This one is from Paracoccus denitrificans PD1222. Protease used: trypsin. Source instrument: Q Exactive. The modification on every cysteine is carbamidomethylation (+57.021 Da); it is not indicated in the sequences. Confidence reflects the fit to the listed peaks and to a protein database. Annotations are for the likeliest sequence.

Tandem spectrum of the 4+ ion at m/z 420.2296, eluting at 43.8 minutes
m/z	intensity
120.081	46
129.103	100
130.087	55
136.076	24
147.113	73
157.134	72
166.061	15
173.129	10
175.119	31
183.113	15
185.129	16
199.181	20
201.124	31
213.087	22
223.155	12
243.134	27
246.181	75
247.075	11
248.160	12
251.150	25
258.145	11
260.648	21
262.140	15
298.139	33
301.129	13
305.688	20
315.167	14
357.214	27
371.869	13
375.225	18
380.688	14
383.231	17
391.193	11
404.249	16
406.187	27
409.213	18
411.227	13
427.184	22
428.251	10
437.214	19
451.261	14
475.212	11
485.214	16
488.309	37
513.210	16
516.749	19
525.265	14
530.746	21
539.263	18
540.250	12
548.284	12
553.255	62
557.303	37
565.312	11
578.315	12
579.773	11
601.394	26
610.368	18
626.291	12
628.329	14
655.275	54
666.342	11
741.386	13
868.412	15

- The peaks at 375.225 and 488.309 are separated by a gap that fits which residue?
  Spacing 113.084 -> leucine or isoleucine (L/I), residue mass 113.084.

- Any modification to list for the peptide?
  No, none.

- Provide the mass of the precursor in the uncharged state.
  It comes to 1676.889 Da, via (m/z − 1.00728) × 4.

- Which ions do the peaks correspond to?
  147.11 = y1 +K | 246.18 = y2 +V | 375.23 = y3 +E | 488.31 = y4 +I | 601.39 = y5 +L | 451.26 = y7 2+ +YH | 557.30 = y9 2+ +PD | 371.87 = y9 3+ | 315.17 = b3 +KAD | 428.25 = b4 +I | 565.31 = b5 +H | 539.26 = b9 2+ | 129.10 = y1-H2O | 130.09 = y1-NH3 | 357.21 = y3-H2O | 183.11 = b2-NH3 | 298.14 = b3-NH3 | 411.23 = b4-NH3 | 548.28 = b5-NH3 | 380.69 = b7-NH3 2+ | 530.75 = b9-NH3 2+ | 437.21 = int(ADIH) | 513.21 = int(HPDY) | 626.29 = int(PDYHL) | 136.08 = immonium Y

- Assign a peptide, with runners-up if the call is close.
  1) KADIHPDYHLIEVK	near certain, 99%